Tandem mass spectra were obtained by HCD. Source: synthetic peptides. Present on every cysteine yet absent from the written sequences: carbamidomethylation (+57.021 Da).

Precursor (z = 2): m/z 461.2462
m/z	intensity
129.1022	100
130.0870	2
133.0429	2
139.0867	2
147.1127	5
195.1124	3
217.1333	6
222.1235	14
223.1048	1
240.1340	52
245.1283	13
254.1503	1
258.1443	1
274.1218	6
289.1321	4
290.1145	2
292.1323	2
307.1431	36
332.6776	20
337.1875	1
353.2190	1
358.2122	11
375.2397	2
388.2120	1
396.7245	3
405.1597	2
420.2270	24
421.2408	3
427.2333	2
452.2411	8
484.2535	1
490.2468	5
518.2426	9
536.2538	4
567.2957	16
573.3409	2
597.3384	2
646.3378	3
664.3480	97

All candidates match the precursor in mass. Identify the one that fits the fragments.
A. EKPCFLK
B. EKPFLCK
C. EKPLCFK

Option B.

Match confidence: firm, 99%
What each peak is:
129.10: y1-H2O
130.09: y1-NH3
133.04: Imm-C(cam)
147.11: y1
217.13: int(PF-CO)
240.13: b2-H2O
245.13: int(PF)
258.14: b2
274.12: int(LC)
289.13: y2-H2O
290.11: y2-NH3
307.14: y2
332.68: y5 2+
337.19: b3-H2O
358.21: int(PFL)
388.21: y6-NH3 2+
396.72: y6 2+
420.23: y3
452.24: precursor-H2O 2+
484.25: b4-H2O
518.24: int(PFLC)
567.30: y4
597.34: b5-H2O
664.35: y5